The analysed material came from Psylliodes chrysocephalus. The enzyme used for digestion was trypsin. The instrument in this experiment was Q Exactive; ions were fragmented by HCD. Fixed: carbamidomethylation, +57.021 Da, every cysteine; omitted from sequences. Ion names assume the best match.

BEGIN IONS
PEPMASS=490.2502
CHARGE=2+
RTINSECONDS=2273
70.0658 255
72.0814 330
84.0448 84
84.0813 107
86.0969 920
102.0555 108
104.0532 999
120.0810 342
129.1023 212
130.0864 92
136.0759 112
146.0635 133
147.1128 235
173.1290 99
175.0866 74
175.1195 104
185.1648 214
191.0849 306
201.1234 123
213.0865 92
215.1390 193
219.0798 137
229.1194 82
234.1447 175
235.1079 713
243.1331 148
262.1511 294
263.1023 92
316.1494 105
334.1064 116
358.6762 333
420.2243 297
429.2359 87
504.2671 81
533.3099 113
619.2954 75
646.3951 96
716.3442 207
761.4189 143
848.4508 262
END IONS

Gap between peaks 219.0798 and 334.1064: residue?
The gap amounts to 115.0266; the matching residue is aspartate (D) at residue mass 115.0269.

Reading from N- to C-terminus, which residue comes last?
K, lysine.

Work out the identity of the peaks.
imm K-NH3 at 84.0813 | imm L/I at 86.0969 | imm M at 104.0532 | y1-H2O at 129.1023 | y1-NH3 at 130.0864 | y1 at 147.1128 | a2 at 191.0849 | DL-CO internal at 201.1234 | b2 at 219.0798 | DL internal at 229.1194 | y2 at 234.1447 | SDL internal at 316.1494 | b3 at 334.1064 | y3 at 420.2243 | SDLI internal at 429.2359 | y4 at 533.3099 | y5 at 646.3951 | y6 at 761.4189 | y7 at 848.4508

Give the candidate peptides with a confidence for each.
MSDLIWSK, almost certain, 99%

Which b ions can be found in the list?
b2 and b3.

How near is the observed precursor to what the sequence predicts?
Theory gives m/z 490.2495; the error is then +1.4 ppm.

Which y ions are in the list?
y1, y2, y3, y4, y5, y6 and y7.